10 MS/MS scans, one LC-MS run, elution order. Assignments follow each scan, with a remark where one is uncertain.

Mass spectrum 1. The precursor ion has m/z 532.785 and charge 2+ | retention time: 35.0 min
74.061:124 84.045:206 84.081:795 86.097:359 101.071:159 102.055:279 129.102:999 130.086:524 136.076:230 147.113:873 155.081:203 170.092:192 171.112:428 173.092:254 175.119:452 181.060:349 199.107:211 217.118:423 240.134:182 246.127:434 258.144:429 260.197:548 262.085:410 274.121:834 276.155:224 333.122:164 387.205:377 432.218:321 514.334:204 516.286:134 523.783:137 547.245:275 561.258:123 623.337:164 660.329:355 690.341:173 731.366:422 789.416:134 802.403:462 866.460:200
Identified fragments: 74.061 imm(T) | 84.045 imm(E-H2O) | 84.081 imm(K-NH3) | 102.055 imm(E) | 129.102 y1-H2O | 130.086 y1-NH3 | 147.113 y1 | 171.112 a2 | 199.107 b2 | 258.144 y2-H2O | 276.155 y2 | 523.783 parent-H2O^2 | 623.337 y5 | 690.341 b6 | 789.416 b7 | 866.460 y7
Assignment: [Delta:H(2)C(2)]-ATDKTFVEK [fair]

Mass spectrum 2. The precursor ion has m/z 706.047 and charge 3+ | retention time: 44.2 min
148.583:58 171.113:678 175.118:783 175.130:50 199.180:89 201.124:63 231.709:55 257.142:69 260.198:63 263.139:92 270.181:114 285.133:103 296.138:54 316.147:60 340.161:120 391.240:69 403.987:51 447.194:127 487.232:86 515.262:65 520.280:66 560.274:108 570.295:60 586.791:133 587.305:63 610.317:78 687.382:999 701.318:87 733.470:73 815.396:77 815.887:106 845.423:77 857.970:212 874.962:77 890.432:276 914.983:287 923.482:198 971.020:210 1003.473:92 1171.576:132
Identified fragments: 171.113 b2 | 175.118 y1 | 270.181 b3 | 487.232 y10^2 | 515.262 y5 | 845.423 y9 | 857.970 b18^2 | 874.962 y17^2 | 914.983 y18-NH3^2 | 923.482 y18^2 | 971.020 b20^2 | 1171.576 y12
Assignment: AVVPPARPRPTQAATSGGPER with an M+1 precursor [good]

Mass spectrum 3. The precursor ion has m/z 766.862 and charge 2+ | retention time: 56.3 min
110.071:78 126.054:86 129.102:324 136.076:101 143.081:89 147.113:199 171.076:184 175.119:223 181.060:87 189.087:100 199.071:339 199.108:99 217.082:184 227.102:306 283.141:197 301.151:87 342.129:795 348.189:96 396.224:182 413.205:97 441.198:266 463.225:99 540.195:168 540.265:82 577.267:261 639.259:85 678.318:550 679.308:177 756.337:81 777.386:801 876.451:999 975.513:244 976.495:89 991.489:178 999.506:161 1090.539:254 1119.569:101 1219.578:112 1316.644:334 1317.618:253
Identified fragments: 175.119 y1 | 189.087 a2 | 199.071 b2-H2O | 199.108 int PE-CO | 217.082 b2 | 227.102 int PE | 342.129 int PED | 441.198 int PEDV | 463.225 y4 | 540.195 b5-H2O | 540.265 int PEDVV | 577.267 y5 | 639.259 b6-H2O | 678.318 y6 | 756.337 b7 | 777.386 y7 | 876.451 y8 | 975.513 y9 | 1090.539 y10 | 1219.578 y11 | 1316.644 y12
Assignment: [Acetyl]-SSPEDVVVTNSSNR [fair]

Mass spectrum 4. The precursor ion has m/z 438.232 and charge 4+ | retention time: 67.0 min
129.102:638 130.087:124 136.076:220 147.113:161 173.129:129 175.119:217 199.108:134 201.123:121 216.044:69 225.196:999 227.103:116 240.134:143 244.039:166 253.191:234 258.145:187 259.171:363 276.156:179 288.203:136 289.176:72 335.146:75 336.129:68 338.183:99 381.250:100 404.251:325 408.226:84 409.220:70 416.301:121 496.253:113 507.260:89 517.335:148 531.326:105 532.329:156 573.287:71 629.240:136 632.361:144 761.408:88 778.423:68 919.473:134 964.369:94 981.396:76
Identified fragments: 129.102 y1-H2O | 130.087 y1-NH3 | 147.113 y1 | 199.108 int PE-CO | 225.196 a2 | 227.103 int PE | 253.191 b2 | 258.145 y2-H2O | 259.171 y4^2 | 276.156 y2 | 381.250 b3 | 404.251 y3 | 517.335 y4 | 573.287 y10^2 | 629.240 int PESAED | 632.361 y5 | 761.408 y6 | 919.473 y8
Assignment: [Delta:H(2)C(2)]-LIQSHPESAEDLKEK [good]

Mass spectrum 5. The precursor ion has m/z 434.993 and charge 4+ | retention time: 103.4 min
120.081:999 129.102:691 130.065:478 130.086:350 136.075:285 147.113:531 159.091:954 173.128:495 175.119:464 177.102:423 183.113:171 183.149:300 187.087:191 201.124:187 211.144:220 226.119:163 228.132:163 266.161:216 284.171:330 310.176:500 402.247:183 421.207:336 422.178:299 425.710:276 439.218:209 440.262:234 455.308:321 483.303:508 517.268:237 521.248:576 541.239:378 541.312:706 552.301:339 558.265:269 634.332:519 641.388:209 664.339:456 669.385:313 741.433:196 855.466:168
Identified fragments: 129.102 y1-H2O | 130.086 y1-NH3 | 147.113 y1 | 159.091 imm(W) | 226.119 b2-H2O | 266.161 y2-H2O | 284.171 y2 | 440.262 y4 | 541.239 b4-NH3 | 541.312 y5 | 558.265 b4 | 855.466 y8
Assignment: DKWQPLLNTVTGVHK with an M+1 precursor [firm]

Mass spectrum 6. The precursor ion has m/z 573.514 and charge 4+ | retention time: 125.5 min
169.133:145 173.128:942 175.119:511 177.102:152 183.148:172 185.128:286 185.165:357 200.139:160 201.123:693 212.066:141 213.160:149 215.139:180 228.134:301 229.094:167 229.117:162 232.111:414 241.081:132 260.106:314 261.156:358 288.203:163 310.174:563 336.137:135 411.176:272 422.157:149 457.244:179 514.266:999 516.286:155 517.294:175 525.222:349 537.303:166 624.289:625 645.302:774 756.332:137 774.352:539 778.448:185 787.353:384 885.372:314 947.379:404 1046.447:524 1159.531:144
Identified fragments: 185.165 int VI-CO | 200.139 int IN-CO | 213.160 int VI | 228.134 int IN | 229.094 int NN | 232.111 int C[Carbamidomethyl]V-CO | 260.106 int C[Carbamidomethyl]V | 310.174 y2 | 336.137 int MGF | 411.176 b3 | 457.244 y3 | 514.266 y4 | 525.222 b4 | 624.289 b5 | 645.302 y5 | 756.332 y6-H2O | 774.352 y6 | 787.353 b6 | 885.372 y7-NH3 | 947.379 b7 | 1046.447 b8 | 1159.531 b9
Assignment: SWHNVYC[Carbamidomethyl]VINNQEMGFYK with an M+2 precursor [firm]

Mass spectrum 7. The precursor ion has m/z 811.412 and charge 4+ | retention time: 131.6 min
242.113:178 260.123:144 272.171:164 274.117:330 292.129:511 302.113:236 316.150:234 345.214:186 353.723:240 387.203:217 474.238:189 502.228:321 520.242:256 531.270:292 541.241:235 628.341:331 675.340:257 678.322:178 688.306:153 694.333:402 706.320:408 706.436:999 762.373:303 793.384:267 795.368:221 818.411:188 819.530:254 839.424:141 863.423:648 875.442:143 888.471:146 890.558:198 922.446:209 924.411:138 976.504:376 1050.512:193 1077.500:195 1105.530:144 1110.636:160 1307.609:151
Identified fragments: 302.113 b3-NH3 | 675.340 y6 | 762.373 y7 | 818.411 b7 | 863.423 y8 | 875.442 b15^2 | 922.446 y16-H2O^2 | 976.504 y9
Assignment: NFGEEKIPQSHIQQIC[Carbamidomethyl]ENILTSGENLSR with an M+1 precursor [speculative]; else NFGEEKIPQSHIQQIC[Carbamidomethyl]EN[Deamidated]ILTSGENLSR [speculative]
A deamidated peptide is hard to tell from a heavier isotope of the unmodified one.

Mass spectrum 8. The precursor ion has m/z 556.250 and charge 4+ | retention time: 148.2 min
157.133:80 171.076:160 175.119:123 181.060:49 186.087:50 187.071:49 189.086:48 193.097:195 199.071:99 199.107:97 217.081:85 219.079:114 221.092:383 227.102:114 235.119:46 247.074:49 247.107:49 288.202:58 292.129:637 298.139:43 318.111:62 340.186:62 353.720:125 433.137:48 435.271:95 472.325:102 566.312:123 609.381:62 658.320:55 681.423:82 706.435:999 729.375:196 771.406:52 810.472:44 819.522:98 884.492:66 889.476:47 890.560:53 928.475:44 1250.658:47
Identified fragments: 175.119 y1 | 219.079 a2 | 247.074 b2 | 288.202 y2 | 433.137 b4 | 435.271 y3 | 566.312 y4 | 729.375 y5 | 928.475 y7
Assignment: DMGEMVTQGQTDAQYMFLR with an M+1 precursor [good]

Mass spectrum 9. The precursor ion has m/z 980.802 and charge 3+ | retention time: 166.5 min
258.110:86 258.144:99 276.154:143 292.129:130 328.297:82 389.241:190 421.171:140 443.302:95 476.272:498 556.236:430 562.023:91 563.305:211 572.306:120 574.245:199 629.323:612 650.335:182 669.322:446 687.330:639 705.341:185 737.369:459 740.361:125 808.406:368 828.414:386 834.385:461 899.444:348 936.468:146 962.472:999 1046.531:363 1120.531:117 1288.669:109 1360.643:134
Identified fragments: 258.110 int GAE | 258.144 y2-H2O | 276.154 y2 | 421.171 int YQE | 572.306 y6 | 629.323 y7 | 740.361 y8-NH3 | 828.414 y9 | 899.444 y10 | 1046.531 y11 | 1288.669 y13 | 1360.643 b15
Assignment: GGN[Deamidated]GFVGGLC[Carbamidomethyl]QVAAAYQELFAAQGPAGAEK with an M+1 precursor [fair]

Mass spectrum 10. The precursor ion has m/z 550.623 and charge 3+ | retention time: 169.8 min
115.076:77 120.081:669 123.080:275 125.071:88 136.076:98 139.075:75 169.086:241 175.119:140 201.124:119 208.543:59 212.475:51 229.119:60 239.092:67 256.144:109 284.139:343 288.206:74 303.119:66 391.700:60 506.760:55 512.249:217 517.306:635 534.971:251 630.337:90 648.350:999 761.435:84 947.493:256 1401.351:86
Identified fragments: 120.081 imm(F) | 175.119 y1 | 201.124 int ID-CO | 229.119 int ID | 256.144 int PW-CO | 284.139 int PW | 288.206 y2 | 512.249 int PWID | 517.306 y4 | 630.337 y5-H2O | 648.350 y5 | 761.435 y6 | 947.493 y8
Assignment: TGFPWIDAIMTQLR with an M+1 precursor [good]

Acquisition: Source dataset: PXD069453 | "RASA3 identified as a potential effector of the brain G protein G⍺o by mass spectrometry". The sample is from Mus musculus. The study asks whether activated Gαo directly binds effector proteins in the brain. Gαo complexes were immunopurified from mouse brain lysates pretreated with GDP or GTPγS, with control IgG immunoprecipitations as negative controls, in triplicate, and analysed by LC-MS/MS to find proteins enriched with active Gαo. Experimental condition: material: whole brain lysate immunoprecipitate; treatment: control IgG IP; extract: gel plug in-gel tryptic digest. Digestion enzyme: trypsin. Precursors were fragmented using HCD; instrument: Q Exactive Plus.